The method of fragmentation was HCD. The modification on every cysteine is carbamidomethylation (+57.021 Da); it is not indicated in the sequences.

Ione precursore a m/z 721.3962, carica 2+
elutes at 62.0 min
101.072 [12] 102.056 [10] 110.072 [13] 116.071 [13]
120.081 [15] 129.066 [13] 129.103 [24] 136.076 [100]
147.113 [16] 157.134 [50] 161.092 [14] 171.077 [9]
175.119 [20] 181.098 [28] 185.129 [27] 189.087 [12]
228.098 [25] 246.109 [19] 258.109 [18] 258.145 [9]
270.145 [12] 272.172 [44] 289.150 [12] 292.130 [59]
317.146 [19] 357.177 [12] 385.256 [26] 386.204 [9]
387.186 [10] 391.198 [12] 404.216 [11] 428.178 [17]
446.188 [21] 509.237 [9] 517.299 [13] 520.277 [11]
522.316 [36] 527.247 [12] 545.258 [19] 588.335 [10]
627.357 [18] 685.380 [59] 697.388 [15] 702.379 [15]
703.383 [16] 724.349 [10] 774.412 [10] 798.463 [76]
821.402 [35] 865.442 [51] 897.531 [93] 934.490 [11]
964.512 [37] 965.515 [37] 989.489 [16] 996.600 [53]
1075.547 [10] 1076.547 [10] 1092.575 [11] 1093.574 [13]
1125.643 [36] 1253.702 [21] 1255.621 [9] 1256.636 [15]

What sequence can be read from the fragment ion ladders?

Charge 2+ and m/z 721.3962 put the neutral mass of the precursor at 1440.778 Da.

y ladder as read from the C-terminus, with water plus a proton (19.018) as the base:
y1 175.119: +156.101 = R
y2 272.172: +97.053 = P
y3 385.256: +113.084 = L/I
y4 522.316: +137.060 = H
y5 685.380: +163.064 = Y
y6 798.463: +113.083 = L/I
y7 897.531: +99.068 = V
y8 996.600: +99.069 = V
y9 1125.643: +129.043 = E
y? 1253.702: +128.059 = possibly Q, or A + G (order not shown)
Last y ion to whole peptide (MH+): 188.08 = possibly S + T (order not shown)

Reading from the N-terminal end, the b series starts at a proton (1.007):
b2 189.087: +188.080 = possibly G + M, or S + T (order not shown)
b3 246.109: +57.022 = G
b4 317.146: +71.037 = A
b5 446.188: +129.042 = E
b6 545.258: +99.070 = V

The steps fix [188.080]GAEVVLYHLPR, where a mass stands for residues that they leave open. Read L as L or I.

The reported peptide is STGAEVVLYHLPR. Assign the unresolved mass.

ST weighs 188.080, for the gap of 188.080.
Peptide mass: 1440.773 Da (calculated).

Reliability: very high, 99%
Peak labels: y1 at 175.119, y2 at 272.172, y3 at 385.256, y4 at 522.316, y5 at 685.380, y6 at 798.463, y7 at 897.531, y8 at 996.600, y9 at 1125.643, y11 at 1253.702, y11(2+) at 627.357, b2 at 189.087, b3 at 246.109, b4 at 317.146, b5 at 446.188, b6 at 545.258, b2-H2O at 171.077, b3-H2O at 228.098, b5-H2O at 428.178, b6-H2O at 527.247, a2 at 161.092, a4 at 289.150, internal GA-CO at 101.072, internal GA at 129.066, internal GAE at 258.109, internal GAEV at 357.177, immonium E at 102.056, immonium H at 110.072, immonium Y at 136.076